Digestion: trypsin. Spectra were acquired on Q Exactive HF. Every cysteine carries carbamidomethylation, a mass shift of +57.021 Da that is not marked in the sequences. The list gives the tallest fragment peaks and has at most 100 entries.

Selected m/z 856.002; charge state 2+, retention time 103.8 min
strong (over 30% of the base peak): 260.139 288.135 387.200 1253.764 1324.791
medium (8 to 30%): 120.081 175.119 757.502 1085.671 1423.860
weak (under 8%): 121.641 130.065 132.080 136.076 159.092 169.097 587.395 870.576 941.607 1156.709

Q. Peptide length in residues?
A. A total of 17 residues.

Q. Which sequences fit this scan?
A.
* TWVAPAGSALAVSVLLR [firm]

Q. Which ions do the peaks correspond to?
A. 159.09: W immonium | 169.10: int. AP | 175.12: y1 | 260.14: a2 | 288.14: b2 | 387.20: b3 | 587.40: y5 | 757.50: y7 | 870.58: y8 | 941.61: y9 | 1085.67: y11 | 1156.71: y12 | 1253.76: y13 | 1324.79: y14 | 1423.86: y15

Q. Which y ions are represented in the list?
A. y1, y5, y7, y8, y9, y11, y12, y13, y14 and y15.

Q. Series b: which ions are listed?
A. b2 and b3.

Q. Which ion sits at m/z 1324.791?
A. The peak at m/z 1324.791 comes from y14, that is, the last 14 residues (APAGSALAVSVLLR), charge 1+.